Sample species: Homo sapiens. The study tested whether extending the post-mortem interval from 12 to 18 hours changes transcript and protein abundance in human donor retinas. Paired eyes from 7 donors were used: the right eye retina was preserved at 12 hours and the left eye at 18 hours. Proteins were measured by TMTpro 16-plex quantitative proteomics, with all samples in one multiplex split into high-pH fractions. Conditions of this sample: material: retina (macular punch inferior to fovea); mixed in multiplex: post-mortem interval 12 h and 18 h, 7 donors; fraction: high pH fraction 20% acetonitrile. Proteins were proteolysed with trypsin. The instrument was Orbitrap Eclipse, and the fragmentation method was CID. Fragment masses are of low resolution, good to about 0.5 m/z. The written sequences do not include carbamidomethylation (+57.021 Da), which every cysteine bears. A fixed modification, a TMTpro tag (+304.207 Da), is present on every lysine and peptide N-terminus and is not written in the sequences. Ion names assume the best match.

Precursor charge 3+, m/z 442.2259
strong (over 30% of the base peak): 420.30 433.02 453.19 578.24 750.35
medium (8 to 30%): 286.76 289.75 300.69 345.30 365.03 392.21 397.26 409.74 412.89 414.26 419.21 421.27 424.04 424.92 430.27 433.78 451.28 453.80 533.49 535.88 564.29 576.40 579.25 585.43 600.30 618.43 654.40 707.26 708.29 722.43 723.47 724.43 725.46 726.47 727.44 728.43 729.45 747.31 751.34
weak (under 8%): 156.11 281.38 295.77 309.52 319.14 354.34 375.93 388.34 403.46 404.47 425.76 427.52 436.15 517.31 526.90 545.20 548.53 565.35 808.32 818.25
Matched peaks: 156.11: y1, 289.75: y4²⁺, 354.34: y5²⁺, 392.21: y3, 420.30: b1, 421.27: b1 M+1, 453.19: y7²⁺, 517.31: b2, 526.90: b6-H2O²⁺, 535.88: b6²⁺, 576.40: b7-H2O²⁺, 578.24: y4, 579.25: y4 M+1, 585.43: b7²⁺, 600.30: b3-H2O, 618.43: b3, 707.26: y5, 708.29: y5 M+1, 747.31: b4, 808.32: y6
Possible sequences:
#1 DPTEWHVH - 99%
PTMs: only the fixed ones
Explained intensity: 39%
Bonds covered: 7 of 7
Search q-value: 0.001
Protein: Aryl-hydrocarbon-interacting protein-like 1 (AIPL1, Q9NZN9)
Taxon: Homo sapiens
Peptide ends: one end was not made by the enzyme
Order not shown by the fragments: none